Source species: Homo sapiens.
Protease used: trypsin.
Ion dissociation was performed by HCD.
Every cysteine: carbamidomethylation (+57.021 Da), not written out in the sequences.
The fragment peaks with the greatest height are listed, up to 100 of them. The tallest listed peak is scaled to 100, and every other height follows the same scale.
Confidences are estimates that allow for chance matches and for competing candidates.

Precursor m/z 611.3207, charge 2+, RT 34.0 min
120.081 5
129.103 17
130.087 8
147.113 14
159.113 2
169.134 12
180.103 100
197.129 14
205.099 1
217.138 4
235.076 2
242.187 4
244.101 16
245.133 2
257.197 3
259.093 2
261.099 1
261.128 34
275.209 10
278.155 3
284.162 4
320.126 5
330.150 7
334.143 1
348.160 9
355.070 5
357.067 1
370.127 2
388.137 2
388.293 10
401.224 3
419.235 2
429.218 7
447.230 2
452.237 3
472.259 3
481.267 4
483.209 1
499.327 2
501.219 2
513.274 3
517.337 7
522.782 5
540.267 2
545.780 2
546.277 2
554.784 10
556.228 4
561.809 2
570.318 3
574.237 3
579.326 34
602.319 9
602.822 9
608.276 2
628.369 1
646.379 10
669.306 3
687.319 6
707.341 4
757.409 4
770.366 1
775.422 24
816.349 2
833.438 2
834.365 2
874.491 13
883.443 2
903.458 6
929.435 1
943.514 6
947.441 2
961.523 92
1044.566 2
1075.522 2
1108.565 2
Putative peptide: LM(+15.99)SVEEELKK
Reliability: fairly high
Modifications: oxidation on M2
Monoisotopic mass: 1220.6322 Da
Intensity explained: 66%
Bond coverage: 9 of 9
Species: Homo sapiens
Peak labels: 961.523 = y(8), 261.128 = b(2), 579.326 = prec-CH4SO++, 775.422 = y(6), 129.103 = y(1)-H2O, 147.113 = y(1), 197.129 = b(2)-CH4SO, 874.491 = y(7), 646.379 = y(5), 554.784 = y(9)++, 275.209 = y(2), 388.293 = y(3), 602.822 = prec-H2O++ 13C, 602.319 = prec-H2O++, 348.160 = b(3), 130.087 = y(1)-NH3, 429.218 = b(4)-H2O, 330.150 = b(3)-H2O, 517.337 = y(4), 943.514 = y(8)-H2O, 522.782 = y(9)-CH4SO++, 757.409 = y(6)-H2O, 481.267 = y(8)++, 242.187 = internal-LK, 284.162 = b(3)-CH4SO, 472.259 = y(8)-H2O++, 257.197 = y(2)-H2O, 834.365 = b(7), 259.093 = internal-EE, 1108.565 = y(9), 419.235 = a(4), 447.230 = b(4), 883.443 = b(8)-CH4SO, 546.277 = y(9)-H2O++ 13C, 816.349 = b(7)-H2O, 1044.566 = y(9)-CH4SO, 545.780 = y(9)-H2O++, 947.441 = b(8), 499.327 = y(4)-H2O, 501.219 = internal-EEEL, 235.076 = internal-M(+15.99)S, 388.137 = internal-EEE, 370.127 = internal-EEE-H2O, 334.143 = internal-M(+15.99)SV, 628.369 = y(5)-H2O, 929.435 = b(8)-H2O